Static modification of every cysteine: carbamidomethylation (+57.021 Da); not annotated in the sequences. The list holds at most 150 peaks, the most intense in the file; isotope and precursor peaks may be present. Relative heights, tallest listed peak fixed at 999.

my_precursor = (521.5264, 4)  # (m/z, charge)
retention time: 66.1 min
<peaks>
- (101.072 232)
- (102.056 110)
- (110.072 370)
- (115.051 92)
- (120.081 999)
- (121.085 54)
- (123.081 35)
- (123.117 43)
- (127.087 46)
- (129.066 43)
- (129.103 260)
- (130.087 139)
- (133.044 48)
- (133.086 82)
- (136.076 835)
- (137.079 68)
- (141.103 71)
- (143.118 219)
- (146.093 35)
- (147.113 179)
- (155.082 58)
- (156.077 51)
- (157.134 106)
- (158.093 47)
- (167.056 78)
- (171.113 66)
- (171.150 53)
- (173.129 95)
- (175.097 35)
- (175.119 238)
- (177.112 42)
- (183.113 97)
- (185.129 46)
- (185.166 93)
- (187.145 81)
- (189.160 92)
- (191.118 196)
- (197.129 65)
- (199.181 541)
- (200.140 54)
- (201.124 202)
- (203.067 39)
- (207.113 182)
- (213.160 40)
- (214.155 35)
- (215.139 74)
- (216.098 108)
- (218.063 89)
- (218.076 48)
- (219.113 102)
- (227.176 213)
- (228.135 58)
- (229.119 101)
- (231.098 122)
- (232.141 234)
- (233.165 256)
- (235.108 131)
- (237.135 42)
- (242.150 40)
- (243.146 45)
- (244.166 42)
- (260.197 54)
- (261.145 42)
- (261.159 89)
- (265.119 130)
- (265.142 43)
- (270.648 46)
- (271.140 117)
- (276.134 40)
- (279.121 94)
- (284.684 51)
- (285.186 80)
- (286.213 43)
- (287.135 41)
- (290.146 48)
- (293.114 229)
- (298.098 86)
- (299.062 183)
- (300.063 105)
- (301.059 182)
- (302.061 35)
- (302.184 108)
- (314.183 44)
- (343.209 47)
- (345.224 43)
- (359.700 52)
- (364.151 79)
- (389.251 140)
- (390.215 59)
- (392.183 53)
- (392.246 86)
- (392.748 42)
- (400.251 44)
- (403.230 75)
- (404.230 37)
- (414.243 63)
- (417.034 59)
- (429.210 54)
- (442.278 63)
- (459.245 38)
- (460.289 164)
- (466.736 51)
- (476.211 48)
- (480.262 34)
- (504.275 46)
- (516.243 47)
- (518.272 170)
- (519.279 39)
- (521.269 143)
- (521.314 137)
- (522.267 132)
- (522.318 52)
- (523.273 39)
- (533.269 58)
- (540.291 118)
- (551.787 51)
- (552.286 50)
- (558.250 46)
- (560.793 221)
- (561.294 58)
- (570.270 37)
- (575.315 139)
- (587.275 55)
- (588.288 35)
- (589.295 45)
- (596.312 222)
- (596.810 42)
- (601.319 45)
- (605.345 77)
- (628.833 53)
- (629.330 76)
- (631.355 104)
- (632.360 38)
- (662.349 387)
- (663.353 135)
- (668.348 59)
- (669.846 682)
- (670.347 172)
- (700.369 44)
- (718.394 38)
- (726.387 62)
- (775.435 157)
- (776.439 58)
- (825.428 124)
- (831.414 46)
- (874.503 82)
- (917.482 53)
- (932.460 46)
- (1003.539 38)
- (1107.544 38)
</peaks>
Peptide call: FK[GG]QISQAYEVLSDAK[GG]K
Reliability: 90%
Other contenders: -
Modifications: a diglycine remnant of ubiquitin on K2 and a diglycine remnant of ubiquitin on K15
Formula: C92H147N25O30
Monoisotopic mass: 2082.0746 Da
Error: +0.9 ppm
Intensity explained: 32%
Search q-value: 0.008
Protein: DnaJ homolog subfamily A member 1 (DNAJA1, P31689)
Residues: 45-60
Species: Homo sapiens
Measured neutral mass: 2082.076 Da
Residues the ladder does not order: F1-K2, Q6-A7
Peak labels: 120.081 [F immonium], 136.076 [Y immonium], 662.349 [y5], 129.103 [y1-H2O], 101.072 [Q immonium], 147.113 [y1], 518.272 [b3], 460.289 [y3], 775.435 [y6], 389.251 [y2], 130.087 [y1-NH3], 575.315 [y4], 663.353 [y5 isotope], 102.056 [E immonium], 631.355 [b4], 874.503 [y7], 364.151 [internal AYE], 137.079 [Y immonium isotope], 442.278 [y3-H2O], 390.215 [b2], 776.439 [y6 isotope], 429.210 [internal DAK[GG]], 121.085 [F immonium isotope], 392.183 [internal YEV], 917.482 [b7], 359.700 [b5++], 516.243 [internal SDAK[GG]], 287.135 [internal SQA], 519.279 [b3 isotope], 718.394 [b5], 459.245 [b7++], 632.360 [b4 isotope], 1003.539 [y8]

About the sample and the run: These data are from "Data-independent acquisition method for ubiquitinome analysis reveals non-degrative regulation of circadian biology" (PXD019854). Sample origin: Homo sapiens. Experimental condition: strain: U2OS; material: cells; treatment: MG132 (proteasome inhibitor); dose: 10 µM; time: 4 h; medium: DMEM with 10% fetal bovine serum; extract: diGly (K-ε-GG) antibody enrichment; fraction: pool P1. The enzyme used for digestion was trypsin. Recorded with HCD fragmentation (instrument: Q Exactive).